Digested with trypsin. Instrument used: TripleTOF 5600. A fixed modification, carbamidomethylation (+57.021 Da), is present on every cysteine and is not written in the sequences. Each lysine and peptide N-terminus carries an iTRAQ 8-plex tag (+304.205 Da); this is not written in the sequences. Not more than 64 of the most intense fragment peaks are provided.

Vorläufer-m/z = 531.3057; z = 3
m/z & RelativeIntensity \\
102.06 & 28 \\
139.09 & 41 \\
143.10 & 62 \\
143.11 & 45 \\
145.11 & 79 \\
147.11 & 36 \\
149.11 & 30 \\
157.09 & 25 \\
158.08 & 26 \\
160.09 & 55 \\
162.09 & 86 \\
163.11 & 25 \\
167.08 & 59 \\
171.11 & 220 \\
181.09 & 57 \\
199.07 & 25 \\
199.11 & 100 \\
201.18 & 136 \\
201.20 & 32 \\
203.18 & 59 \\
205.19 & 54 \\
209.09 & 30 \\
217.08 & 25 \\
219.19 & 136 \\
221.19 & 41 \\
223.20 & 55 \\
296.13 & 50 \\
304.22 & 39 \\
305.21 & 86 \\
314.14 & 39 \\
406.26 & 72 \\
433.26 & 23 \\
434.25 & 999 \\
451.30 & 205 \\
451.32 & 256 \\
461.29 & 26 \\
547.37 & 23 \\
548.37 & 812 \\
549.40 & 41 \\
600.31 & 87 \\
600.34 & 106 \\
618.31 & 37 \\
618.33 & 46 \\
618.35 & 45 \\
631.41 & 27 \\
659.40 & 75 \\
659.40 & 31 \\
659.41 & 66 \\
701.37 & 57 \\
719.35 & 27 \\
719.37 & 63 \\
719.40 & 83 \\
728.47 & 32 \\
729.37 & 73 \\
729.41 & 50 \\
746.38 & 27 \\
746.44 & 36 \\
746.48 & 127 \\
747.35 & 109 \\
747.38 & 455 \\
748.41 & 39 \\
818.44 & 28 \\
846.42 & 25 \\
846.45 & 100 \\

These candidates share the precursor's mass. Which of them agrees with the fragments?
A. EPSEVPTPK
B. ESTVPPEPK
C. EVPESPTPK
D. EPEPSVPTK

A. Looking at matched b and y ions, we get 7 for A, 4 for B, 5 for C and 2 for D.

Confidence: 0.99
Matched peaks: 434.25 (b(1)) | 548.37 (y(2)) | 747.38 (b(4)) | 451.32 (y(1)) | 171.11 (internal PT-CO) | 746.48 (y(4)) | 600.34 (b(3)-H2O) | 199.11 (internal PT) | 846.45 (b(5)) | 729.37 (b(4)-H2O) | 406.26 (a(1)) | 618.33 (b(3)) | 728.47 (y(4)-H2O) | 102.06 (E immonium) | 631.41 (y(3)-H2O) | 217.08 (internal SE) | 199.07 (internal SE-H2O)